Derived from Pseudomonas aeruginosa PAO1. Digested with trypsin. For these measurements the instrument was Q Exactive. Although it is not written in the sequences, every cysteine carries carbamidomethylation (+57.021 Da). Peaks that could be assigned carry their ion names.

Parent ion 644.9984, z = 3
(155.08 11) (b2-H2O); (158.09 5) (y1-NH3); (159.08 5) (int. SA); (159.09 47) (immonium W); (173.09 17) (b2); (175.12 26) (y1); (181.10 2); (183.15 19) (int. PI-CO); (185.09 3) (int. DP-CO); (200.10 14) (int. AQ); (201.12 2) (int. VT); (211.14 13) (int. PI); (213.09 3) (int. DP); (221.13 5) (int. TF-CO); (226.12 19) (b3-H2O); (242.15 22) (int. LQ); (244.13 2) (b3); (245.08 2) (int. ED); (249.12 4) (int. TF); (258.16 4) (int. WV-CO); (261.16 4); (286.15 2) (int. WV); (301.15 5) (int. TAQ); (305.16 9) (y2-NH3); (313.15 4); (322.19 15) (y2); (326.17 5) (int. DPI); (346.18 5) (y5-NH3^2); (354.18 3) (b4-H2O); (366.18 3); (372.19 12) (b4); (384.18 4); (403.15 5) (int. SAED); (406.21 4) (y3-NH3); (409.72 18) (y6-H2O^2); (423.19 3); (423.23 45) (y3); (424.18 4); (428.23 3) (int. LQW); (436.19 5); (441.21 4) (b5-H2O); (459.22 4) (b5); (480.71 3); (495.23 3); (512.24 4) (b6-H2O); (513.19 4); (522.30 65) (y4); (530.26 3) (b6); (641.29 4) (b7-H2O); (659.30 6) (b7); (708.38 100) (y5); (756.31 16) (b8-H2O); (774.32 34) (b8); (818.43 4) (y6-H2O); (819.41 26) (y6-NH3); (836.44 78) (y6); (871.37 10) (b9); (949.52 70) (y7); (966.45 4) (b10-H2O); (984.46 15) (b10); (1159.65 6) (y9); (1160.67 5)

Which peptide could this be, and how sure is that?
#1 ATAQSAEDPILQWVTFR: 0.99

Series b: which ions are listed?
b2, b3, b4, b5, b6, b7, b8, b9 and b10.